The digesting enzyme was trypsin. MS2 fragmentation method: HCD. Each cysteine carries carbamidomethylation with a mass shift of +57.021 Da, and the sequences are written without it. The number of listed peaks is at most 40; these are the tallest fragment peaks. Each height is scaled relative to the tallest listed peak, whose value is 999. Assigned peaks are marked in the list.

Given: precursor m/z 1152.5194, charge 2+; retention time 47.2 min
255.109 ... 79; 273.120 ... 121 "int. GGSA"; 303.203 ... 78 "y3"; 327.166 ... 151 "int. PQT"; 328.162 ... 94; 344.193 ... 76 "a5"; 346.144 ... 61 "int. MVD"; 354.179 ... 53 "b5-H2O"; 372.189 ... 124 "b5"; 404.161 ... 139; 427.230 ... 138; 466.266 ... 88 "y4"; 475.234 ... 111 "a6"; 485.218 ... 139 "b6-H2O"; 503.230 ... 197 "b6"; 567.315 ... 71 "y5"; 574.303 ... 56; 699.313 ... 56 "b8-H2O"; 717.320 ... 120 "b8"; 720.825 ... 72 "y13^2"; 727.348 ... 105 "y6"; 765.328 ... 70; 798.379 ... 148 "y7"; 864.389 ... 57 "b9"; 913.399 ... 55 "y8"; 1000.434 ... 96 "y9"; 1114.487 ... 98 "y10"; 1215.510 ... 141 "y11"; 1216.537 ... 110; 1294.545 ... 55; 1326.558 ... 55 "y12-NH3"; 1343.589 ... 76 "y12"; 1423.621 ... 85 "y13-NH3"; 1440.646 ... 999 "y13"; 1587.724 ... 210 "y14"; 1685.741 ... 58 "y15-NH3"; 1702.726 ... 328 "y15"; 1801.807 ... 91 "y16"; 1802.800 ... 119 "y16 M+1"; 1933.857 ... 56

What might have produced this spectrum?
VGGSAMVDFPQTNSDACTYGVK (99%)

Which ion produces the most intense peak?
m/z 1440.646 is y13: the last 13 residues (PQTNSDACTYGVK), charge 1+.